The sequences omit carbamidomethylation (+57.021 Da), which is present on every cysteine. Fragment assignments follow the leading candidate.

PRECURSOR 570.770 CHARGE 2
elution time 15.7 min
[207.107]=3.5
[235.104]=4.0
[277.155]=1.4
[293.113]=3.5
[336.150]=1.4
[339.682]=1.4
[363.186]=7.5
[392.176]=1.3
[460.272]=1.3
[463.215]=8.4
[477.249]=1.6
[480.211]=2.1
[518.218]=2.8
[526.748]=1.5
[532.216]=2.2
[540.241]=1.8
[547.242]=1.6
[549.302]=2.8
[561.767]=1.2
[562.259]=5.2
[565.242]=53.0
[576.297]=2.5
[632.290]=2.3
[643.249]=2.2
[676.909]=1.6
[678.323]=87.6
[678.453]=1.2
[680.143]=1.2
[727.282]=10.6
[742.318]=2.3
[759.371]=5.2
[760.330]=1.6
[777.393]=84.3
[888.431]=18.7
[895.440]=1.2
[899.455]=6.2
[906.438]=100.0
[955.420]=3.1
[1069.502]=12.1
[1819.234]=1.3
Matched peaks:
235.104  b2
293.113  internal YE
336.150  a3
363.186  y3
392.176  internal YEV
463.215  b4
526.748  y9-NH3++
547.242  y5-H2O
561.767  precursor-H2O++
562.259  precursor-NH3++
565.242  y5
576.297  b5
678.323  y6
759.371  y7-H2O
777.393  y7
888.431  y8-H2O
906.438  y8
1069.502  y9
Interpretation: AYEVLSDSEK [99%]
Modifications: none
Elemental formula: C49H77N11O20
Calculated mass: 1139.5346 Da
Bond coverage: 6 of 9
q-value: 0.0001
Protein match: Uncharacterized protein (PDIGIT_LOCUS2199, A0A9W4U3C0)
Residues: 54-63
Organism: Periconia digitata

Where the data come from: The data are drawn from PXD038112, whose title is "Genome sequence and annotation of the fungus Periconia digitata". The analysed material came from Periconia digitata. Experimental condition: strain: Y3 (CNCM I-4278); material: mycelium. Proteins were digested with trypsin. Data were collected on timsTOF Pro.